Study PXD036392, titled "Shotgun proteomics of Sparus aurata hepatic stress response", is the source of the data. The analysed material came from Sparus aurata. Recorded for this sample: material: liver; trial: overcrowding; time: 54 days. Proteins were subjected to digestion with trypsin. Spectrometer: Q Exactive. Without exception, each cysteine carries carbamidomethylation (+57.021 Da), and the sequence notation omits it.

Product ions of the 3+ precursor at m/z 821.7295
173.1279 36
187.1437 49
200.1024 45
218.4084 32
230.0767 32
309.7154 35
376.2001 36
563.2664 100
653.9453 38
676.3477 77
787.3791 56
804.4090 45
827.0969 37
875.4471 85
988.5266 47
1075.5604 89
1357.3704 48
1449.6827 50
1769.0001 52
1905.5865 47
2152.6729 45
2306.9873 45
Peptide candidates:
1) TINPTDGMAICDVSLAQISDVDK (fairly confident, 90%)
Molecular formula: C102H171N27O39S2 | Share of listed intensity explained: 57% | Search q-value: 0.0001 | Protein's organism: Sparus aurata
Peaks accounted for:
563.2664 → y(5)
676.3477 → y(6) +I
804.4090 → y(7) +Q
875.4471 → y(8) +A
988.5266 → y(9) +L
1075.5604 → y(10) +S
1449.6827 → y(13) +CDV
787.3791 → y(7)-17
187.1437 → a(2)
200.1024 → internal-AQ